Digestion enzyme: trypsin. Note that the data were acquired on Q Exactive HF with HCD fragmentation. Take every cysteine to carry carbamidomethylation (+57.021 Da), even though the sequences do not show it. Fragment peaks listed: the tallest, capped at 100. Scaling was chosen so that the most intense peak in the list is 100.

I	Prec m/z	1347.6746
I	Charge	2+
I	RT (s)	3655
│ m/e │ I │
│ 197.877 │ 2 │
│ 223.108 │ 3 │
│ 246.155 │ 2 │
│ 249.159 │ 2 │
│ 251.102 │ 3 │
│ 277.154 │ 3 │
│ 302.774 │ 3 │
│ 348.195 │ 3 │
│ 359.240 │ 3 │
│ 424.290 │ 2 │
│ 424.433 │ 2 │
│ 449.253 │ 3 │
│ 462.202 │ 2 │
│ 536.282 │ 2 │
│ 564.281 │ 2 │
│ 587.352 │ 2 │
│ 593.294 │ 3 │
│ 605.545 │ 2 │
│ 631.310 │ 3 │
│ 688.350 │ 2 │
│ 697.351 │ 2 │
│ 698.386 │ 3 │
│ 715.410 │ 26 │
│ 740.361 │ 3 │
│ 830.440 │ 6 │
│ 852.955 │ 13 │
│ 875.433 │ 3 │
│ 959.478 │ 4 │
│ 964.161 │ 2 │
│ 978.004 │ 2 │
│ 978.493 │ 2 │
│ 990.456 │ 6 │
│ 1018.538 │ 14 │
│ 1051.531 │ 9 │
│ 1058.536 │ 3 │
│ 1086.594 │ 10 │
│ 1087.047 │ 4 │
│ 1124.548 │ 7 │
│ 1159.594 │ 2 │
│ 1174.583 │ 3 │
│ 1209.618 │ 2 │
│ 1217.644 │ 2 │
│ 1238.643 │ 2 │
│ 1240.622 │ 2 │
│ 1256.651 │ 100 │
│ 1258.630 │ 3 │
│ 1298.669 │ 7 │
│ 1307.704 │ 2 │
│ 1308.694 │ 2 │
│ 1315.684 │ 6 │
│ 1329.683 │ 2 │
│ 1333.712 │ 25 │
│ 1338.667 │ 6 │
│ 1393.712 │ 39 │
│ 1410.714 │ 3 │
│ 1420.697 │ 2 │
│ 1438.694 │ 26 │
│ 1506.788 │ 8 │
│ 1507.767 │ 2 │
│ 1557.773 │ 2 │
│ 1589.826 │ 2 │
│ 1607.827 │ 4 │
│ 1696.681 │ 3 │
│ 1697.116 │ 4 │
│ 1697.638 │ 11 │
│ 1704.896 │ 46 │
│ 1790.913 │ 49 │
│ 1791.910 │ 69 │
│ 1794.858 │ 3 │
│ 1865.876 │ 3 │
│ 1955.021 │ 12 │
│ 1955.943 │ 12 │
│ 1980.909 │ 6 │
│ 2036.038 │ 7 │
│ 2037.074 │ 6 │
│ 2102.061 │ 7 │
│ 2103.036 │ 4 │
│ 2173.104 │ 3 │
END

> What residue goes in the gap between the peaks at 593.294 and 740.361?
Delta = 147.067; match: phenylalanine (F) (residue mass 147.068).

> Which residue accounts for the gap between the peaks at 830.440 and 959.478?
The distance between the peaks is 129.038, which fits the residue mass of glutamate (E), 129.043.

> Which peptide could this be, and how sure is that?
LYASSAFYSPTLHPTVEDQVELAR [99%]

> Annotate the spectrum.
223.11 int. YS-CO; 246.16 y2+; 249.16 a2+; 251.10 int. YS; 277.15 b2+; 348.20 b3+; 359.24 y3+; 449.25 int. PTLH; 587.35 y5+; 593.29 b6+; 688.35 y12-H2O++; 697.35 y12++; 698.39 y6-NH3+; 715.41 y6+; 740.36 b7+; 830.44 y7+; 852.96 y15++; 959.48 y8+; 978.00 y17++; 990.46 b9+; 1051.53 y18++; 1058.54 y9+; 1087.05 y19++; 1159.59 y10+; 1209.62 y22++; 1238.64 y11-H2O+; 1256.65 y11+; 1338.67 parent-H2O++; 1393.71 y12+; 1410.71 a13+; 1420.70 b13-H2O+; 1438.69 b13+; 1506.79 y13+; 1589.83 y14-H2O+; 1607.83 y14+; 1704.90 y15+; 1791.91 y16+; 1955.02 y17+; 2102.06 y18+; 2173.10 y19+

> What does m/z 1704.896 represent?
The m/z 1704.896 peak is y15+, meaning the last 15 residues (PTLHPTVEDQVELAR), charge 1+.

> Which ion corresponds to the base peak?
Assignment for m/z 1256.651: y11+, i.e. the last 11 residues (PTVEDQVELAR), charge 1+.

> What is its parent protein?
Uncharacterized protein, isoform L (Dmel\CG1674, H9XVM9), residues 262 to 285; number of other genes with the same peptide: 1.

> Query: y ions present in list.
y2, y3, y5, y6, y7, y8, y9, y10, y11, y12, y13, y14, y15, y16, y17, y18, y19 and y22.